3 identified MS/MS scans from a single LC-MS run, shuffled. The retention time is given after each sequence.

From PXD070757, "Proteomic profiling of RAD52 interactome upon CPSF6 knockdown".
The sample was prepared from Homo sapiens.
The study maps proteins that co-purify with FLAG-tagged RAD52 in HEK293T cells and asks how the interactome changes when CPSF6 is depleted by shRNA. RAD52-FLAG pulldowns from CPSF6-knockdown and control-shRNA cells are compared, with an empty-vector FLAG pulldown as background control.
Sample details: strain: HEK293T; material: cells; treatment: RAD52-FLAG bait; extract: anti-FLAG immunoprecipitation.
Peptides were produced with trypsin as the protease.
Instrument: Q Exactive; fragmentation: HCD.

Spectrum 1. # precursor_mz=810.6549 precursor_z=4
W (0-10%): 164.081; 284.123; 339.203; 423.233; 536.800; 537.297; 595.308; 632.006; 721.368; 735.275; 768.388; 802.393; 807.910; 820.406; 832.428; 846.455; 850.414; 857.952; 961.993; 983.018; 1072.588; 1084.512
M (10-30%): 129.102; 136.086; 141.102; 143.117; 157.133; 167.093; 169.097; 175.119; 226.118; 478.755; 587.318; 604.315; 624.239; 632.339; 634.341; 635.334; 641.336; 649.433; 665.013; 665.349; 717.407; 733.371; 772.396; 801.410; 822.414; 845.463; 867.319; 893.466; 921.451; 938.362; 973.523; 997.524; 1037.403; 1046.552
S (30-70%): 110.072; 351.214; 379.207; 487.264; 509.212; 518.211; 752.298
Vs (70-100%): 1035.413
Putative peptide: ALGHPQLQQVTSPSRPSHAVIPADQDC[+57.0215]SSR
Confidence in the match: near certain, 99%
Lower-ranked matches: nothing close
Fragment ions: y1+ at 175.119, y4+ at 509.212, y5+ at 624.239, y6+ at 752.298, y7+ at 867.319, y8+ at 938.362, y9+ at 1035.413, y9++ at 518.211, y20++ at 1084.512, b4+ at 379.207, b6+ at 604.315, b7+ at 717.407, b8+ at 845.463, b8++ at 423.233, b9+ at 973.523, b9++ at 487.264, b10+ at 1072.588, b10++ at 536.800, b11++ at 587.318, b18+++ at 641.336, b19+++ at 665.013, b20++ at 1046.552, y6-NH3+ at 735.275, b9-NH3++ at 478.755, a2+ at 157.133, a4+ at 351.214, int. PA-CO at 141.102, int. PA at 169.097, int. PQ at 226.118, int. PAD at 284.123, int. PQL at 339.203, immonium H at 110.072, b10++ isotope at 537.297
RT (min): 28.7

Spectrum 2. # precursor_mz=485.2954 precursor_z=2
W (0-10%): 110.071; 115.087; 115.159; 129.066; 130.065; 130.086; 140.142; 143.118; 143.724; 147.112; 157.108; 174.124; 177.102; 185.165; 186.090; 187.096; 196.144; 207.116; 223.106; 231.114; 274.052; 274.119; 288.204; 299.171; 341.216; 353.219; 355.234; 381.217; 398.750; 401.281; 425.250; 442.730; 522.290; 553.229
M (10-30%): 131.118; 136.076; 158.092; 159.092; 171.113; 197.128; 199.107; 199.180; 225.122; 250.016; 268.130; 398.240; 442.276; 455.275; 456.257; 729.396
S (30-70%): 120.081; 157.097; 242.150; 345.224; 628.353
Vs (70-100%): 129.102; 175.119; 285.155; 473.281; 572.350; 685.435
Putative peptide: [+43.0058]-LQLVQGIR
Confidence in the match: very likely, 90%
Lower-ranked matches: nothing close
Fragment ions: y1+ at 175.119, y2+ at 288.204, y3+ at 345.224, y4+ at 473.281, y5+ at 572.350, y6+ at 685.435, b1+ at 157.097, b2+ at 285.155, b3+ at 398.240, y1-H2O+ at 157.108, y1-NH3+ at 158.092, y4-H2O+ at 455.275, y4-NH3+ at 456.257, b2-NH3+ at 268.130, b3-NH3+ at 381.217, a1+ at 129.102, int. GI-CO at 143.118, int. GI at 171.113, int. QL at 242.150, int. QGI at 299.171, int. QLV at 341.216
RT (min): 68.7

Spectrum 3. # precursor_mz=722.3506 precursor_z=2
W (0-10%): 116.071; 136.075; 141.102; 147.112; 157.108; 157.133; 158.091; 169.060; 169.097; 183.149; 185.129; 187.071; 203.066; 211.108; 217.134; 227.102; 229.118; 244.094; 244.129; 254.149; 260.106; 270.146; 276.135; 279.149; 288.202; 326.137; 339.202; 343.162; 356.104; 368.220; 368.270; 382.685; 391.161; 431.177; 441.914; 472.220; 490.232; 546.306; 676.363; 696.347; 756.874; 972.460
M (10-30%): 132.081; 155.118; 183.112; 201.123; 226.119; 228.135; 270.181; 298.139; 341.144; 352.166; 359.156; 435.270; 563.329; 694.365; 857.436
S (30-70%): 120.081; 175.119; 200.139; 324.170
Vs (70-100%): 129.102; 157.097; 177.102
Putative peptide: [+43.0058]-LSDLDYMQFIR
Confidence in the match: very likely, 90%
Lower-ranked matches: nothing close
Fragment ions: y1+ at 175.119, y2+ at 288.202, y3+ at 435.270, y4+ at 563.329, y5+ at 694.365, y6+ at 857.436, y7+ at 972.460, b1+ at 157.097, b2+ at 244.129, b3+ at 359.156, y1-H2O+ at 157.108, y1-NH3+ at 158.091, y4-NH3+ at 546.306, b2-H2O+ at 226.119, b3-H2O+ at 341.144, a1+ at 129.102, int. DL-CO at 201.123, int. SD at 203.066, int. DL at 229.118, int. MQ at 260.106, int. QF at 276.135, int. SDLD at 431.177, immonium F at 120.081, immonium Y at 136.075
RT (min): 87.6